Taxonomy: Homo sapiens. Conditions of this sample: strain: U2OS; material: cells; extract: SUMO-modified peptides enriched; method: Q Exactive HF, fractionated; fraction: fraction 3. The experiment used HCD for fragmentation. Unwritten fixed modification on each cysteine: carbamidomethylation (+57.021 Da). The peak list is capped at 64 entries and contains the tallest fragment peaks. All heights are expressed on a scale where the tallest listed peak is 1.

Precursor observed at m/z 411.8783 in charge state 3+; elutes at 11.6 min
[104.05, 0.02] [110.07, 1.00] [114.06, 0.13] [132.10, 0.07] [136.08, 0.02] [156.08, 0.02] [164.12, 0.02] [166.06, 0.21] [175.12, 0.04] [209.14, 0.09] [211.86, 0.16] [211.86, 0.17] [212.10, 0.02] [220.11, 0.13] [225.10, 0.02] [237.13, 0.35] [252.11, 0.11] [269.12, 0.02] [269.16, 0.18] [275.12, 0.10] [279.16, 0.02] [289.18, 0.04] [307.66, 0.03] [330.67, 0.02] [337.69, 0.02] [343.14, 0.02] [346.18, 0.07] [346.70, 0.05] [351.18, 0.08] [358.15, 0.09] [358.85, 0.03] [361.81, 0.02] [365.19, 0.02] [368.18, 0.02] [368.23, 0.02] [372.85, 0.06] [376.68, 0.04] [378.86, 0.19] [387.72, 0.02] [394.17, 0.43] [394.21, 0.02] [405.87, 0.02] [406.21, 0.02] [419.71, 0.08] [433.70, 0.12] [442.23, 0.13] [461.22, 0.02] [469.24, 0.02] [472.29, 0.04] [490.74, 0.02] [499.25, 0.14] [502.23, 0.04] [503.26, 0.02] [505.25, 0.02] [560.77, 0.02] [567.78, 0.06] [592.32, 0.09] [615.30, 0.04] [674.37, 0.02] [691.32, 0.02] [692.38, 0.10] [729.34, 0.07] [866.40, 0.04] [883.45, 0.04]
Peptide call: VHNPGHSHVHL
Estimated probability: 0.99
Theoretical neutral mass: 1232.6163 Da
Precursor mass error: -2.6 ppm
Matched intensity: 56%
Bond coverage: 9 of 10
Species: Homo sapiens
Precursor neutral mass: 1232.613 Da
What each peak is:
mz,ion
110.07,imm(H)
132.10,y1
209.14,a2
212.10,int. NP
225.10,int. HS
237.13,b2
252.11,int. HN
269.12,int. NPG
269.16,y2
351.18,b3
365.19,y6 2+
368.23,y3
378.86,y10 3+
405.87,p-H2O 3+
406.21,p-H2O 3+ 13C
433.70,b8 2+
442.23,y8 2+
461.22,int. HSHV
490.74,y9-NH3 2+
499.25,y9 2+
505.25,b5
567.78,y10 2+
592.32,y5
615.30,int. PGHSHV
729.34,b7
866.40,b8
883.45,y8